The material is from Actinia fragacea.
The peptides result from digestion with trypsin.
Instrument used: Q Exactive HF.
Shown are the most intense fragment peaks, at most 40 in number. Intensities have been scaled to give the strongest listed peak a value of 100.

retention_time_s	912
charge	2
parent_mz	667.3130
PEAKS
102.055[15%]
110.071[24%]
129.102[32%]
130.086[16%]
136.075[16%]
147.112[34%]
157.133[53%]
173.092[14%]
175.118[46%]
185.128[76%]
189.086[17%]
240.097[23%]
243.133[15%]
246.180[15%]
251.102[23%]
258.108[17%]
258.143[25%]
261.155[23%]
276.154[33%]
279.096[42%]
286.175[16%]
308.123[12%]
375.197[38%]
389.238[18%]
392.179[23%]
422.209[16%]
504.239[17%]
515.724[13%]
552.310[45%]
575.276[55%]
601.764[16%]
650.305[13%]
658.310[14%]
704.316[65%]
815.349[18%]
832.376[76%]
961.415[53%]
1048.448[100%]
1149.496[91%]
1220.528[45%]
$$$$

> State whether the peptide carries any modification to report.
No, there is none to report.

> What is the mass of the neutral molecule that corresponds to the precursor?
Result 1332.611 Da; calc: (m/z − 1.00728) × 2.

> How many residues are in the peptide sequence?
The peptide is 12 residues long.

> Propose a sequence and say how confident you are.
IATSEQEAEAER
Posterior probability: 99%
Other candidates: n/a

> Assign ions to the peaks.
175.118: y1, 375.197: y3, 504.239: y4, 575.276: y5, 704.316: y6, 832.376: y7, 961.415: y8, 1048.448: y9, 1149.496: y10, 1220.528: y11, 185.128: b2, 286.175: b3, 815.349: y7-NH3, 515.724: y9-H2O++, 601.764: y11-H2O++, 157.133: a2, 658.310: precursor-H2O++, 173.092: int. AT, 189.086: int. TS, 240.097: int. EQ-H2O, 258.108: int. EQ, 102.055: imm. E

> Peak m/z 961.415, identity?
m/z 961.415: y8, the last 8 residues (EQEAEAER), charge 1+.

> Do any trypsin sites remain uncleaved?
None were missed.